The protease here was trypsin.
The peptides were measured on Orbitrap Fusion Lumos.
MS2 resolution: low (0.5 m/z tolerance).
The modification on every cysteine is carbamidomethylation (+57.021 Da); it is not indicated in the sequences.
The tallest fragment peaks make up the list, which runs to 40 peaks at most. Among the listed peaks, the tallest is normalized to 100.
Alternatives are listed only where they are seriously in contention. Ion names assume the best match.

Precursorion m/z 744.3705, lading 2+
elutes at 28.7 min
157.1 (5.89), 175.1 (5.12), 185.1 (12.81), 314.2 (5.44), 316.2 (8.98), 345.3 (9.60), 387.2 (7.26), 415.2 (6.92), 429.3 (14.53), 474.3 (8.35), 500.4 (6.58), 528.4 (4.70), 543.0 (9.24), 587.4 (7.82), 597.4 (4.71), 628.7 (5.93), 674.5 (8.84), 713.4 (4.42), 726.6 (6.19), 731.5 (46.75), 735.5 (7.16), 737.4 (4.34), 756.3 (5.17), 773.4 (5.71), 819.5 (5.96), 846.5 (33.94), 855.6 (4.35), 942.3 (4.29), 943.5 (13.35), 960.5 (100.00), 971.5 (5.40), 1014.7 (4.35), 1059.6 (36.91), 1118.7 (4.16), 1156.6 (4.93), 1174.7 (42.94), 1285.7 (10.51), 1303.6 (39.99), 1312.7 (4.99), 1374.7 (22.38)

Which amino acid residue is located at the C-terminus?
Arginine, written R.

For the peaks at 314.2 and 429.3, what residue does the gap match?
For a gap of 115.1, the match is aspartate (D), with residue mass 115.0.

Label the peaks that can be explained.
175.1 -> y1 +R | 345.3 -> y3 +GI | 474.3 -> y4 +E | 587.4 -> y5 +I | 674.5 -> y6 +S | 731.5 -> y7 +G | 846.5 -> y8 +D | 960.5 -> y9 +N | 1059.6 -> y10 +V | 1174.7 -> y11 +D | 1303.6 -> y12 +E | 1374.7 -> y13 +A | 185.1 -> b2 +IA | 314.2 -> b3 +E | 429.3 -> b4 +D | 528.4 -> b5 +V | 1014.7 -> b10 | 713.4 -> y7-H2O | 943.5 -> y9-NH3 | 1156.6 -> y11-H2O | 500.4 -> a5 | 1285.7 -> a13 or y12-H2O | 735.5 -> precursor-H2O++

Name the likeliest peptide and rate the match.
1. IAEDVNDGSIEGIR | confident